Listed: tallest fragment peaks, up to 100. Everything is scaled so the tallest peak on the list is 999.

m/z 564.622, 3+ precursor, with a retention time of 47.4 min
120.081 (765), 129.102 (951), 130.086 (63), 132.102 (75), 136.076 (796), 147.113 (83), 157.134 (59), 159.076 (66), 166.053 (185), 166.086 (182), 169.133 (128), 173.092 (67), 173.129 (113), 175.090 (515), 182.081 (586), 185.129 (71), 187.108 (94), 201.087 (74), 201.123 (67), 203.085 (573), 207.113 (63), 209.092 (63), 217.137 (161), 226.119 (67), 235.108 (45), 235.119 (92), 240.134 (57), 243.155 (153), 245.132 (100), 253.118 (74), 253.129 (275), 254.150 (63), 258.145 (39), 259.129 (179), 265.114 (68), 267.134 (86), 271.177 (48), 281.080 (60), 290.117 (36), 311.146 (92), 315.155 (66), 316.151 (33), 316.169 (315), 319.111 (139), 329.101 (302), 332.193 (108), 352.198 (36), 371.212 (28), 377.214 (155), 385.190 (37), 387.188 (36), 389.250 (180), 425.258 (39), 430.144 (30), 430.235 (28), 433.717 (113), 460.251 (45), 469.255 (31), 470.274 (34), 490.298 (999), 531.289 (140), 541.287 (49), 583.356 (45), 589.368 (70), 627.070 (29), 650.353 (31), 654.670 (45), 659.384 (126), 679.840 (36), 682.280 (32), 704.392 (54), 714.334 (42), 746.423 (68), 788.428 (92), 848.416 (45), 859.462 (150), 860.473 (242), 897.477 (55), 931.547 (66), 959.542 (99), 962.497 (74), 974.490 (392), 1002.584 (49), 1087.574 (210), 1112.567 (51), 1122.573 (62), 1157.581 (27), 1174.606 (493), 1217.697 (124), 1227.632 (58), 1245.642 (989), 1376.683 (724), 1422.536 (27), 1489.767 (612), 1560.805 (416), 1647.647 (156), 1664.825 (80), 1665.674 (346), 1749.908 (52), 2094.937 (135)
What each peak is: 1245.64 -> y12, 129.10 -> y1-18, 1376.68 -> y13, 1489.77 -> y14, 203.09 -> b2, 175.09 -> a2, 1174.61 -> y11, 1560.81 -> y15, 974.49 -> y9, 316.17 -> b3, 1087.57 -> y10, 859.46 -> y8, 531.29 -> y5, 659.38 -> y6, 332.19 -> y3, 788.43 -> y7, 147.11 -> y1, 130.09 -> y1-17, 1227.63 -> y12-18, 460.25 -> y4, 258.15 -> y2-17, 387.19 -> int(ASLD), 679.84 -> y13-18^2, 290.12 -> int(MAS), 316.15 -> int(SLD), 430.24 -> y8^2, 1157.58 -> y11-17
Suggested sequence: MALMASLDAEKAQGQK (confidence 99%)
PTMs: none; Formula: C70H122N20O24S2; Theoretical neutral mass: 1690.8382 Da; Explained intensity: 44%; Cleavages seen: 14 of 15; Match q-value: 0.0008; Protein match: Bone marrow stromal antigen 2 (BST2, Q10589); Position in protein: 96-111; Precursor neutral mass: 1690.844 Da; Order not fixed by the main ion series: G14-Q15

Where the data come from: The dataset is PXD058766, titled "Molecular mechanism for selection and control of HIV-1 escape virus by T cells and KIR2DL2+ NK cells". Species in the dataset: Homo sapiens and Human immunodeficiency virus 1. Digestion enzyme: none used. Source instrument: Q Exactive HF.